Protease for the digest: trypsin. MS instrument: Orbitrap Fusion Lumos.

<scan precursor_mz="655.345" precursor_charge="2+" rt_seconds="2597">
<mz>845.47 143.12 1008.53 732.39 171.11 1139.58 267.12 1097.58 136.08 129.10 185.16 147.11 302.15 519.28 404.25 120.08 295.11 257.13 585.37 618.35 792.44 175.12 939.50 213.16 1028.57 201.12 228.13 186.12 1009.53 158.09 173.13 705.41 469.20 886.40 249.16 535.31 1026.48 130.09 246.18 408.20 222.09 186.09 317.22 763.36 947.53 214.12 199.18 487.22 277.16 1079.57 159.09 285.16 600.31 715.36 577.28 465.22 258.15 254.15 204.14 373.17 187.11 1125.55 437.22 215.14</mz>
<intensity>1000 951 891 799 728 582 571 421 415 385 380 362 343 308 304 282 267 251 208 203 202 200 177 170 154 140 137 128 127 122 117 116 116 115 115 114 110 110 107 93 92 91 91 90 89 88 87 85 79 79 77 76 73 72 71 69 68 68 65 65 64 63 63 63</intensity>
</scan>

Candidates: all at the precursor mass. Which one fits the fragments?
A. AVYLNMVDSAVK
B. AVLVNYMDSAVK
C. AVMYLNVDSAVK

Option C.

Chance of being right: 0.99
Matched peaks:
  129.10 y1-H2O
  130.09 y1-NH3
  136.08 imm Y
  143.12 a2
  147.11 y1
  171.11 b2
  186.12 int(NV-CO)
  214.12 int(NV)
  228.13 int(LN)
  246.18 y2
  249.16 int(YL-CO)
  258.15 int(SAV)
  267.12 int(MY-CO)
  277.16 int(YL)
  295.11 int(MY)
  302.15 b3
  317.22 y3
  373.17 int(VDSA)
  404.25 y4
  408.20 int(MYL)
  437.22 a4
  465.22 b4
  519.28 y5
  618.35 y6
  715.36 y7-NH3
  732.39 y7
  845.47 y8
  1008.53 y9
  1139.58 y10